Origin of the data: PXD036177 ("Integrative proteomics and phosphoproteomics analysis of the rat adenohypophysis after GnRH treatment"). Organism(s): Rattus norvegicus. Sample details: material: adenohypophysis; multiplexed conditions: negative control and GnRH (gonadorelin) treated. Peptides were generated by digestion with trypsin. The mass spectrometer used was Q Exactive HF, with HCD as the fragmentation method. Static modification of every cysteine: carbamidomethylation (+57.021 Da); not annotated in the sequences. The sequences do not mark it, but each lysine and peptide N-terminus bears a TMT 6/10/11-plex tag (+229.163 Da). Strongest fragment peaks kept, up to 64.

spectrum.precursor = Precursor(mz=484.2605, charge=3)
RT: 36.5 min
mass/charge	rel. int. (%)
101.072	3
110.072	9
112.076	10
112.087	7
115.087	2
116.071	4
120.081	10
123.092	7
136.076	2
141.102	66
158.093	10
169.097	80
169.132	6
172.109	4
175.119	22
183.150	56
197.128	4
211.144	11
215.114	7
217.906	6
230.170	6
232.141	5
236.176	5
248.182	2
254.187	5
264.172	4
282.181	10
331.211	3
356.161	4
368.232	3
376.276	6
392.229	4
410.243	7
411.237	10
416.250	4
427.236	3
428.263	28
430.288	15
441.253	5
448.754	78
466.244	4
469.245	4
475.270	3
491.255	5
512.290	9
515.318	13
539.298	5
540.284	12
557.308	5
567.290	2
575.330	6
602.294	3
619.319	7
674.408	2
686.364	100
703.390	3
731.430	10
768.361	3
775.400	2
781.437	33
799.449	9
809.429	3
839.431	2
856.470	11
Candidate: WVPAGGSTGFSR
Certainty: 0.90
Modified residues: only the fixed ones
Elemental formula: C63[13C]4H100N17[15N]O18
Theoretical neutral mass: 1449.7568 Da
Error: +2.0 ppm
Cleavages seen: 6 of 11
Measured neutral mass: 1449.760 Da
Peak assignments:
175.12 → y1
466.24 → y4
567.29 → y5
768.36 → y8
416.25 → b1
515.32 → b2
158.09 → y1-NH3
112.09 → imm. R-NH3
120.08 → imm. F
230.17 → whole tag
Apparently also in the isolation window: SLPFGVQSTQR/3 at m/z 483.61, with b2 430.29, y4 491.26, y5 619.32, b4 674.41, b5 731.43